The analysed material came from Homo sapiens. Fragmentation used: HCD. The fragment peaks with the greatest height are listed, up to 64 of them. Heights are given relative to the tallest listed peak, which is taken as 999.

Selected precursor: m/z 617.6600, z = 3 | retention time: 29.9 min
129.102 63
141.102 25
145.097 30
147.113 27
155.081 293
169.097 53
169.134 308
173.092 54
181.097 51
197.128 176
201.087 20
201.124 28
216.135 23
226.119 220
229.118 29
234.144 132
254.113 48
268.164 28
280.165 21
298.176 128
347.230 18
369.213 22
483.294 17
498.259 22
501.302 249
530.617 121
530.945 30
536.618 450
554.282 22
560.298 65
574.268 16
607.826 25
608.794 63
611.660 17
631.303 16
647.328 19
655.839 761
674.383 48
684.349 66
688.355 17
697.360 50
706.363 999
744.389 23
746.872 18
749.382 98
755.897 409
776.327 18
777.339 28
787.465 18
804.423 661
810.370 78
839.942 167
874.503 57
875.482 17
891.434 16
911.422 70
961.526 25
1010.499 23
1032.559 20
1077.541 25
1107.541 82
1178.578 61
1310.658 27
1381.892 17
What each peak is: 147.113 = y1 | 234.144 = y2 | 347.230 = y3 | 501.302 = y5 | 744.389 = y8 | 1310.658 = y13 | 655.839 = y13(2+) | 706.363 = y14(2+) | 755.897 = y15(2+) | 804.423 = y16(2+) | 536.618 = y16(3+) | 839.942 = y17(2+) | 560.298 = y17(3+) | 173.092 = b2 | 129.102 = y1-18 | 483.294 = y5-18 | 647.328 = y13-17(2+) | 697.360 = y14-18(2+) | 155.081 = b2-18 | 226.119 = b3-18 | 145.097 = a2 | 216.135 = a3 | 611.660 = parent-18(3+) | 141.102 = int AP-28 | 169.097 = int AP | 169.134 = int PV-28 | 197.128 = int PV | 201.124 = int VT | 268.164 = int APV | 280.165 = int PVT-18 | 298.176 = int PVT | 369.213 = int TAPV
Assignment: ATAPVTPSRPEGGEPGLSK
Assignment confidence: 99%
Chemical formula: C79H131N23O28
Calculated monoisotopic mass: 1849.9534 Da
Precursor mass error: +2.6 ppm
Protein's organism: Homo sapiens
Measured neutral mass: 1849.958 Da